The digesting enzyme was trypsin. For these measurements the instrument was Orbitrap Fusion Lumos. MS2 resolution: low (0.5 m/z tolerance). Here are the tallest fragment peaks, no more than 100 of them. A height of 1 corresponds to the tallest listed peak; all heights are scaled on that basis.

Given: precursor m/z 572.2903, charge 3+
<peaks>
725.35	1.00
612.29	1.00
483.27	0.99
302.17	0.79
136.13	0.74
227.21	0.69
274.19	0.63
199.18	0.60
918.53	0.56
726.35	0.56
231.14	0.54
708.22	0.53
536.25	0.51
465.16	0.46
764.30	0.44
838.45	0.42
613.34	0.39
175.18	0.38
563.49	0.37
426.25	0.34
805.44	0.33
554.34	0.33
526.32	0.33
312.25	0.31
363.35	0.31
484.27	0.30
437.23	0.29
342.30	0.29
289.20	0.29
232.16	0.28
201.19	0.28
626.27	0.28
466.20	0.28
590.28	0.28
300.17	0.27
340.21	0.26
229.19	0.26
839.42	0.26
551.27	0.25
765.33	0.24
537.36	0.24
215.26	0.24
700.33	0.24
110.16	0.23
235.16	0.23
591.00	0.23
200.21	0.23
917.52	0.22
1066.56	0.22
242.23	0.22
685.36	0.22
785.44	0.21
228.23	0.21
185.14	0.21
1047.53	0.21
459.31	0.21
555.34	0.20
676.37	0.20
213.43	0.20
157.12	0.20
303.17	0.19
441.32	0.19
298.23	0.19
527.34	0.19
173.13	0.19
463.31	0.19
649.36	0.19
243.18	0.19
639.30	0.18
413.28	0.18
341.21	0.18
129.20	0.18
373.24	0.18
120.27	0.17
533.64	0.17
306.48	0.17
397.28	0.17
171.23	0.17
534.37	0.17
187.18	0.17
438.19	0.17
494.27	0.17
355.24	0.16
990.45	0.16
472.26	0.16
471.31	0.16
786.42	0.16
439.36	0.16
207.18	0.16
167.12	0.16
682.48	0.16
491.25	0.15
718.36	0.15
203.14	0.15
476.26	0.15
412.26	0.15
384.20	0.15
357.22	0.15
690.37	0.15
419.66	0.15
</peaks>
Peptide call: [Delta:H(2)C(2)]-M[Oxidation]GAYAIDLLLEGHGGR
How sure: 90%
PTMs: an acetaldehyde adduct on the N-terminus and oxidation on M1
Explained intensity: 46%
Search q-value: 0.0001
Fragment matches: 110.16 -> Imm-H; 136.13 -> Imm-Y; 157.12 -> y1-H2O; 175.18 -> y1; 203.14 -> a2; 231.14 -> b2; 232.16 -> y2; 274.19 -> a3; 289.20 -> y3; 302.17 -> b3; 363.35 -> y7 2+; 419.66 -> y8 2+; 426.25 -> y4; 437.23 -> a4; 465.16 -> b4; 476.26 -> y9 2+; 483.27 -> y5; 484.27 -> y5 isotope; 536.25 -> b5; 537.36 -> b5 isotope; 590.28 -> y11 2+; 612.29 -> y6; 613.34 -> y6 isotope; 649.36 -> b6; 725.35 -> y7; 726.35 -> y7 isotope; 764.30 -> b7; 765.33 -> b7 isotope; 838.45 -> y8; 839.42 -> y8 isotope; 990.45 -> b9; 1066.56 -> y10